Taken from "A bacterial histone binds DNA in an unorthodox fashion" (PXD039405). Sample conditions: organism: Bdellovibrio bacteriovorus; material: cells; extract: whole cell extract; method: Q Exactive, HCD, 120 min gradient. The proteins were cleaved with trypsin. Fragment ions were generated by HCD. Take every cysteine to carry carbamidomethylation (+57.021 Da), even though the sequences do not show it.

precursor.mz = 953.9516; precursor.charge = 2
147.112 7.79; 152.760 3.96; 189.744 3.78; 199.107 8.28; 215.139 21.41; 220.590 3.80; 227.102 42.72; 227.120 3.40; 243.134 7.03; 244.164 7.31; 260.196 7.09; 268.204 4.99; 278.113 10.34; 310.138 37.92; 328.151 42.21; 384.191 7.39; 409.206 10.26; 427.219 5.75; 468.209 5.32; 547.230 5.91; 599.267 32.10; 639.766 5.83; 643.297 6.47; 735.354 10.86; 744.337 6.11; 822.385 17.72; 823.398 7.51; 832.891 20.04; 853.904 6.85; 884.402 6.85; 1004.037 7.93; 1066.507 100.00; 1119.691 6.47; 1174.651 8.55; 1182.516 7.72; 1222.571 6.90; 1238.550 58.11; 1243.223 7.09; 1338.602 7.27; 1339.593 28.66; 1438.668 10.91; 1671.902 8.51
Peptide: ELPETVGDPFSGSSEDLK
Assignment confidence: fairly high, 90%
Mods: none
Bond coverage: 8 of 17
Observed mass: 1905.889 Da
Stretches of unproven order: E1-L2, P3-E4, T5-V6, G7-D8, P9-F10, G12-D16
Assignments:
147.112 7.79 y1; 152.760 3.96 unknown; 189.744 3.78 unknown; 199.107 8.28 int(PE-CO); 215.139 21.41 a2; 220.590 3.80 unknown; 227.102 42.72 int(PE); 227.120 3.40 unknown; 243.134 7.03 b2; 244.164 7.31 unknown; 260.196 7.09 y2; 268.204 4.99 unknown; 278.113 10.34 unknown; 310.138 37.92 int(PET-H2O); 328.151 42.21 int(PET); 384.191 7.39 unknown; 409.206 10.26 unknown; 427.219 5.75 int(PETV); 468.209 5.32 unknown; 547.230 5.91 unknown; 599.267 32.10 int(PETVGD); 639.766 5.83 unknown; 643.297 6.47 unknown; 735.354 10.86 y7; 744.337 6.11 unknown; 822.385 17.72 y8; 823.398 7.51 unknown; 832.891 20.04 y16 2+; 853.904 6.85 unknown; 884.402 6.85 unknown; 1004.037 7.93 unknown; 1066.507 100.00 y10; 1119.691 6.47 unknown; 1174.651 8.55 unknown; 1182.516 7.72 unknown; 1222.571 6.90 unknown; 1238.550 58.11 y12; 1243.223 7.09 unknown; 1338.602 7.27 unknown; 1339.593 28.66 unknown; 1438.668 10.91 y14; 1671.902 8.51 unknown